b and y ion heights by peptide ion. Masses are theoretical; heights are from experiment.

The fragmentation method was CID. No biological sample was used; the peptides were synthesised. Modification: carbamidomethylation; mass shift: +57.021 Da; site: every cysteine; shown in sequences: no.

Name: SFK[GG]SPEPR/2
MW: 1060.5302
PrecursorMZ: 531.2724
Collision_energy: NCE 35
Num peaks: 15
175.119 30 y(1)
235.108 40 b(2)
272.172 450 y(2)
331.169 20 b(5) 2+
401.214 30 y(3)
414.222 999 y(6) 2+
477.246 769 b(3)
487.756 70 y(7) 2+
498.267 480 y(4)
564.278 210 b(4)
585.299 879 y(5)
661.330 20 b(5)
790.373 220 b(6)
827.437 240 y(6)
887.426 20 b(7)

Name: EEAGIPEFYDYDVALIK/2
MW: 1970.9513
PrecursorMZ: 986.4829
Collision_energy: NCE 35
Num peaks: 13
387.151 10 b(4)
500.235 130 b(5)
736.869 190 y(12) 2+
793.411 10 y(13) 2+
821.477 20 y(7)
857.440 40 y(15) 2+
873.399 20 b(8)
936.504 30 y(8)
1099.567 60 y(9)
1246.635 50 y(10)
1375.678 10 y(11)
1472.731 999 y(12)
1642.836 10 y(14)

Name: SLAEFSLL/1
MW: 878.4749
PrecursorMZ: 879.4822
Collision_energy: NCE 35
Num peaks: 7
401.203 50 b(4)
479.286 100 y(4)
548.271 262 b(5)
608.329 75 y(5)
635.304 262 b(6)
679.366 75 y(6)
748.388 999 b(7)

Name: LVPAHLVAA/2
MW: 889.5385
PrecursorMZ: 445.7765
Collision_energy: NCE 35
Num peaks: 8
161.092 50 y(2)
213.160 340 b(2)
339.700 789 y(7) 2+
401.253 130 b(8) 2+
518.309 40 b(5)
678.393 999 y(7)
730.461 100 b(7)
801.498 10 b(8)

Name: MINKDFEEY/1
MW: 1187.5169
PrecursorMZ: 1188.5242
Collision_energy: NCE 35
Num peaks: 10
359.175 40 b(3)
487.270 120 b(4)
602.297 330 b(5)
702.262 10 y(5)
749.365 390 b(6)
830.357 230 y(6)
878.408 599 b(7)
944.400 420 y(7)
1007.450 999 b(8)
1057.484 40 y(8)

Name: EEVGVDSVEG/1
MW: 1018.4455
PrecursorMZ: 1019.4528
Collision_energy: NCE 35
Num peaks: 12
358.161 20 b(3)
415.182 20 b(4)
506.209 30 y(5)
514.251 80 b(5)
605.278 30 y(6)
629.278 110 b(6)
662.299 140 y(7)
716.310 300 b(7)
761.368 390 y(8)
815.378 999 b(8)
890.410 10 y(9)
944.421 919 b(9)